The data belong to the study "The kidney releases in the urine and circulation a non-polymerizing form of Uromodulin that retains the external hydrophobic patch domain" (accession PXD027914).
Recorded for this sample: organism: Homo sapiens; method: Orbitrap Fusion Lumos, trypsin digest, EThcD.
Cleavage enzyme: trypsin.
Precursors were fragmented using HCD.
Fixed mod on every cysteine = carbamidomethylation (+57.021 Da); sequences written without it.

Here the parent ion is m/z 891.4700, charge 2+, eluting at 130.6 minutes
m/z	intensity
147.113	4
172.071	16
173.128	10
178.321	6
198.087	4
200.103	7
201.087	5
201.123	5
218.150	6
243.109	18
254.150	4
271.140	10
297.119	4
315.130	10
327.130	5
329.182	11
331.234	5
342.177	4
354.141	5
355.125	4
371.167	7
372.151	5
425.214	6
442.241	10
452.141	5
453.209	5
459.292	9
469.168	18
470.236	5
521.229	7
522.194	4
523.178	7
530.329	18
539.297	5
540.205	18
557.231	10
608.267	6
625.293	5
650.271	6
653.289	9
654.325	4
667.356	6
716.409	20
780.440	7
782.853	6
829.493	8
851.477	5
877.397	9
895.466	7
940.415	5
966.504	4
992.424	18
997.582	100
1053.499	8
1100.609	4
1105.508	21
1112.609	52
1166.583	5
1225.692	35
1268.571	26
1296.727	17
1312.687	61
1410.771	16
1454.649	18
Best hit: GNAENALDPALWAQLAK - 0.90
PTMs: none; Precursor error: +8.2 ppm; Share of listed intensity explained: 57%; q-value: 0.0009; Measured neutral mass: 1780.925 Da; Order not shown by the fragments: G1-N2, P9-A10
Peak identities: y1 147.113 | b2 172.071 | internal AQ 200.103 | internal AE 201.087 | y2-17 201.123 | y2 218.150 | b3 243.109 | internal NAE-18 297.119 | internal NAE 315.130 | y3 331.234 | b4-18 354.141 | b4-17 355.125 | b4 372.151 | y4 459.292 | b5-17 469.168 | y5 530.329 | internal PALWA 539.297 | b6-17 540.205 | b6 557.231 | b7-17 653.289 | internal PALWAQ 667.356 | y6 716.409 | y7 829.493 | y9 997.582 | y10 1112.609 | y11 1225.692 | y12 1296.727 | y13 1410.771